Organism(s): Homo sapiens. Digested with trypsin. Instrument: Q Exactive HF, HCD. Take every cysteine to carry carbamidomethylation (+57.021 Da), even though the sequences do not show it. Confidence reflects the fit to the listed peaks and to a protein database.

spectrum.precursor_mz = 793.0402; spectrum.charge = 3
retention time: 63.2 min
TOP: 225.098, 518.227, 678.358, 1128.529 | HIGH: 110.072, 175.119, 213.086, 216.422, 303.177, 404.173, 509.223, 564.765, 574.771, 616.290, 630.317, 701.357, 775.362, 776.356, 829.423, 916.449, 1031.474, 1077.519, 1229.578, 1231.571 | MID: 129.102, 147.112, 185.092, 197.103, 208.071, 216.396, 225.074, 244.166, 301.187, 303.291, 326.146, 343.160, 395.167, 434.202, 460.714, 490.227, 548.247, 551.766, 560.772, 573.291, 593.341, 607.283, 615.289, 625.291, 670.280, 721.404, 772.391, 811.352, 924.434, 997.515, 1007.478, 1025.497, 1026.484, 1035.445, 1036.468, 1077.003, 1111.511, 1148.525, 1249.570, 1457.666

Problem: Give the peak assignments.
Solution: 147.112 [y1 +K] | 244.166 [y2 +P] | 301.187 [y3 +G] | 573.291 [y6 +NSA] | 630.317 [y7 +G] | 701.357 [y8 +A] | 772.391 [y9 +A] | 829.423 [y10 +G] | 916.449 [y11 +S] | 1031.474 [y12 +N(+0.98)] | 1128.529 [y13 +P] | 564.765 [y13 2+] | 1229.578 [y14 +T] | 615.289 [y14 2+] | 1457.666 [y16 +DI] | 1026.484 [y22 2+] | 1077.003 [y23 2+ +T] | 225.098 [b2 +SH] | 326.146 [b3 +T] | 670.280 [b7] | 404.173 [b8 2+ +H] | 460.714 [b9 2+ +L] | 1035.445 [b10 +D] | 518.227 [b10 2+] | 1148.525 [b11 +I] | 574.771 [b11 2+] | 1249.570 [b12 +T] | 625.291 [b12 2+] | 129.102 [y1-H2O] | 1111.511 [y13-NH3] | 395.167 [b4-H2O] | 509.223 [b10-H2O 2+] | 1231.571 [b12-H2O] | 616.290 [b12-H2O 2+] | 197.103 [a2] | 185.092 [int(PN(+0.98)-CO)] | 213.086 [int(PN(+0.98))] | 110.072 [immonium H]

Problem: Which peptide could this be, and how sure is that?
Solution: SHTSEGAHLDITPN(+0.98)SGAAGNSAGPK [99%]

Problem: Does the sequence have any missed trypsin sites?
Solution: No site was missed.

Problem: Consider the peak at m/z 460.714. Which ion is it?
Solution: m/z 460.714 represents b9 2+, namely the first 9 residues (SHTSEGAHL), charge 2+.